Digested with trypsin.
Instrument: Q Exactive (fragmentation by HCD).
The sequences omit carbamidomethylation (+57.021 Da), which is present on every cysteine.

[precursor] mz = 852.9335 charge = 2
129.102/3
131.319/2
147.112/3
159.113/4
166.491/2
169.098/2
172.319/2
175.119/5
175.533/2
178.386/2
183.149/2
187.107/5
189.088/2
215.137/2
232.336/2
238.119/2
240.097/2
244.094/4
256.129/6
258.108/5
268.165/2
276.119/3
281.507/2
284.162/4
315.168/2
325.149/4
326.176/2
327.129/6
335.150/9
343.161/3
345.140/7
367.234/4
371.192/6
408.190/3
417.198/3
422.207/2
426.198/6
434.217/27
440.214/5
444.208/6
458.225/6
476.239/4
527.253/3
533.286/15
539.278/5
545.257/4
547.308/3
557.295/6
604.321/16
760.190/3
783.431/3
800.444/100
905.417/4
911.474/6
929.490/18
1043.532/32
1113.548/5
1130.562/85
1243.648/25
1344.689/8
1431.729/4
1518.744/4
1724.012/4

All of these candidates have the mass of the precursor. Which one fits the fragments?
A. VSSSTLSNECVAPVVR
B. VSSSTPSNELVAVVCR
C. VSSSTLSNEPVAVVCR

Option C.

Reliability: 99%
Peak identities: y1 at 175.119, y2 at 335.150, y3 at 434.217, y4 at 533.286, y5 at 604.321, y7 at 800.444, y8 at 929.490, y9 at 1043.532, y10 at 1130.562, y11 at 1243.648, y12 at 1344.689, y13 at 1431.729, y14 at 1518.744, b2 at 187.107, b9 at 905.417, y8-H2O at 911.474, y10-NH3 at 1113.548, b2-H2O at 169.098, b3-H2O at 256.129, b4-H2O at 343.161, b5-H2O at 444.208, b6-H2O at 557.295, a2 at 159.113, internal ST at 189.088, internal TL at 215.137, internal NE at 244.094, internal SST-H2O at 258.108, internal PVA at 268.165, internal SST at 276.119, internal LSN at 315.168, internal PVAV at 367.234, internal NEPV at 440.214